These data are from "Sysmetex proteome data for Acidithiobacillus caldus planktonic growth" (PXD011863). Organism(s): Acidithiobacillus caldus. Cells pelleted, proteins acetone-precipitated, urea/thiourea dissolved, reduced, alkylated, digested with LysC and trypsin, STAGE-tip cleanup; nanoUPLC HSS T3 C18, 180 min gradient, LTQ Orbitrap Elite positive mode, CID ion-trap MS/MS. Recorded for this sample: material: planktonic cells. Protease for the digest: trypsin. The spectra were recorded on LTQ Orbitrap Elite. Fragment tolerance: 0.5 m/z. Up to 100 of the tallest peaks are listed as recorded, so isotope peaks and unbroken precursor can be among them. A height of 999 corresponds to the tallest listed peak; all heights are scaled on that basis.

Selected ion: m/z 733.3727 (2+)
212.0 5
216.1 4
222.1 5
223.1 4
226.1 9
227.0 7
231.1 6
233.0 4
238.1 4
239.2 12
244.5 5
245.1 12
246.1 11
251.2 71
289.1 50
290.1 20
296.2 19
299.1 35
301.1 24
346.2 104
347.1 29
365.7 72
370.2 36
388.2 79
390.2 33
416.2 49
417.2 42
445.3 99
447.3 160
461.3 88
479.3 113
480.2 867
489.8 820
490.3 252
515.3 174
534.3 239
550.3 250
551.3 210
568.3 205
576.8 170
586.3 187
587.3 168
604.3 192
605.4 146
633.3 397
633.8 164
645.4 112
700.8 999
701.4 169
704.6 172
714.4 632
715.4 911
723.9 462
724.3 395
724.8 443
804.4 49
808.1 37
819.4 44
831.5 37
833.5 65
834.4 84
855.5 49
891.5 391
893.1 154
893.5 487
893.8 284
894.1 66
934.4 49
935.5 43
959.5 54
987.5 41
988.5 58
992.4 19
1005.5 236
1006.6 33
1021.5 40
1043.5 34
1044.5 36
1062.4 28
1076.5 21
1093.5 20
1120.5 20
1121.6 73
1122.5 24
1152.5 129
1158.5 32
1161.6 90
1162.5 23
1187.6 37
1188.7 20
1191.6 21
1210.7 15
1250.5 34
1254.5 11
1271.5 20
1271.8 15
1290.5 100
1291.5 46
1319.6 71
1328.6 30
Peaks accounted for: 370.2: y3-H2O+ | 388.2: y3+ | 445.3: y4+ | 461.3: b4+ | 576.8: y10++ | 633.3: y11++ | 724.3: prec-H2O++ | 819.4: b7+ | 891.5: y8+ | 987.5: y9-H2O+ | 988.5: y9-NH3+ | 1005.5: y9+ | 1006.6: y9+ M+1 | 1021.5: b9+ | 1152.5: y10+ | 1191.6: b11+ | 1319.6: b12+
Interpretation: SLIM[+15.9949]NPM[+15.9949]TTGLQK - 99%
Calculated monoisotopic mass: 1464.7316 Da | Precursor mass error: -0.5 ppm | Intensity explained: 18% | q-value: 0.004 | Precursor neutral mass: 1464.731 Da | Residues the ladder does not order: S1-L2, P6-M7